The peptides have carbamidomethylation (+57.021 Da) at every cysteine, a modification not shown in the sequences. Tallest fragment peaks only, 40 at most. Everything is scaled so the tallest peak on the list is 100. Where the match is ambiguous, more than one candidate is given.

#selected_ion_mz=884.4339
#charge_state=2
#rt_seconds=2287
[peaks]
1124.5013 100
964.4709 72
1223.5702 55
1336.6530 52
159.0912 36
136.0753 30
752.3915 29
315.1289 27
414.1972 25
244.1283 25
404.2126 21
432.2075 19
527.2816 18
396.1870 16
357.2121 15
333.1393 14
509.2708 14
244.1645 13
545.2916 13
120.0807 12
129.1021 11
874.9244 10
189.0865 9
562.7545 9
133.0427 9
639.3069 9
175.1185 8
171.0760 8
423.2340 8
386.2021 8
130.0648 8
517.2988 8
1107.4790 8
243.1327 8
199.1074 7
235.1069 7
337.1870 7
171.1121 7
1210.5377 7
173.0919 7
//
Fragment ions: 120.0807 [immonium F] | 133.0427 [immonium C(cam)] | 171.0760 [b2-H2O] | 175.1185 [y1] | 189.0865 [b2] | 244.1283 [int(SGV)] | 315.1289 [b4-H2O] | 333.1393 [b4] | 357.2121 [int(SGVL)] | 404.2126 [a5] | 414.1972 [b5-H2O] | 423.2340 [y3] | 432.2075 [b5] | 517.2988 [a6] | 527.2816 [b6-H2O] | 545.2916 [b6] | 562.7545 [y9^2] | 639.3069 [y5] | 752.3915 [y6] | 964.4709 [y8] | 1107.4790 [y9-NH3] | 1124.5013 [y9] | 1223.5702 [y10] | 1336.6530 [y11]
Candidates, best first:
* STSGVLVCPDLSEFTR (confidence 0.99)
Modified residues: only the fixed ones
Chemical formula: C75H122N20O27S
Theoretical neutral mass: 1766.8509 Da
Precursor mass error: +1.3 ppm
Matched intensity: 75%
From protein: Interleukin-1 receptor type 2 (IL1R2, P27930)
Location: 145-160
Organism: Homo sapiens
Observed mass: 1766.853 Da
Order taken from the database: S1-T2, S3-G4, P9-D10, S12-E13, F14-T15

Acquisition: Source species: Homo sapiens. Recorded for this sample: material: urine; clinical group: healthy; extract: protein fraction (ultrafiltration retentate, digested); fraction: fraction 3-5; method: LC-MS/MS, Q Exactive. Spectra were acquired by HCD fragmentation.